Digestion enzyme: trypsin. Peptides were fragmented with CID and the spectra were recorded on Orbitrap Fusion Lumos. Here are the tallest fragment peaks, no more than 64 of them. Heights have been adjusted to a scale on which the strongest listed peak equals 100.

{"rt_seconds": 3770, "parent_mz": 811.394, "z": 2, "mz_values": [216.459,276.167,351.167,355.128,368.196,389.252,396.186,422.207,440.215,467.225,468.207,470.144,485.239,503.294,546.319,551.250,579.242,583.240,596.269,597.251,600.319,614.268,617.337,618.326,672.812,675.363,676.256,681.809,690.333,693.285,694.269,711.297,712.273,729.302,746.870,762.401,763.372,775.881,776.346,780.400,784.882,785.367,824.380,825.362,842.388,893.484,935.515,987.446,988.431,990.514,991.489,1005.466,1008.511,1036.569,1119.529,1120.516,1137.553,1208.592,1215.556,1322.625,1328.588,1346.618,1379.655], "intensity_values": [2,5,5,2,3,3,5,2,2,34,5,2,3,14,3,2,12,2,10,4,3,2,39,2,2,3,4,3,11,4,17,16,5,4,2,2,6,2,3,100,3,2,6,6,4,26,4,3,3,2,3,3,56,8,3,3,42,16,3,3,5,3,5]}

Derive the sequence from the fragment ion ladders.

The precursor at m/z 811.394, charge 2+, has a neutral mass of 1620.773 Da.

In the y series, reading runs from the C-terminus and begins at water plus a proton (19.018):
y2 276.167: +257.149 = a gap, perhaps E + K, or R + T
y3 389.252: +113.085 = L/I
y4 503.294: +114.042 = N
y5 617.337: +114.043 = N
y6 780.400: +163.063 = Y
y7 893.484: +113.084 = L/I
y8 1008.511: +115.027 = D
y9 1137.553: +129.042 = E
y10 1208.592: +71.039 = A
y11 1322.625: +114.033 = N
y12 1379.655: +57.030 = G
Interval from the last y ion to the full peptide (MH+): 242.13 = a gap, perhaps E + L/I, or K + N

b ions, from the N-terminus, starting at a proton (1.007):
b? 485.239: +484.232 = a gap of unknown composition
b? 729.302: +244.063 = a gap, perhaps D + E
b? 842.388: +113.086 = L/I
b? 1346.618: +504.230 = a gap of unknown composition
Beyond the last b ion, up to the whole peptide (MH+, less water): 257.15 = a gap, perhaps E + K, or R + T

That gives <242.13>GNAEDLYNNL<257.149>; these steps do not settle the rest. Leu and Ile weigh the same, so both are written L.

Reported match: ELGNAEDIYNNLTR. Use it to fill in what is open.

Gap 242.13 -> EL (242.127)
Gap 257.149 -> TR (257.149)
Whole peptide: calculated 1620.774 Da, measured 1620.773.

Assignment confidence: confident
Ions assigned: {"y2": 276.17, "y3": 389.25, "b4-H2O": 396.19, "b5-H2O": 467.23, "b5-NH3": 468.21, "b5": 485.24, "y4": 503.29, "b6-H2O": 596.27, "b6-NH3": 597.25, "y5": 617.34, "y12²⁺": 690.33, "b7-H2O": 711.30, "b7-NH3": 712.27, "b7": 729.30, "y13²⁺": 746.87, "y6-NH3": 763.37, "y6": 780.40, "b8-H2O": 824.38, "b8-NH3": 825.36, "b8": 842.39, "y7": 893.48, "b9-H2O": 987.45, "b9-NH3": 988.43, "y8-NH3": 991.49, "y8": 1008.51, "y9": 1137.55, "y10": 1208.59, "y11": 1322.63, "b12": 1346.62, "y12": 1379.66}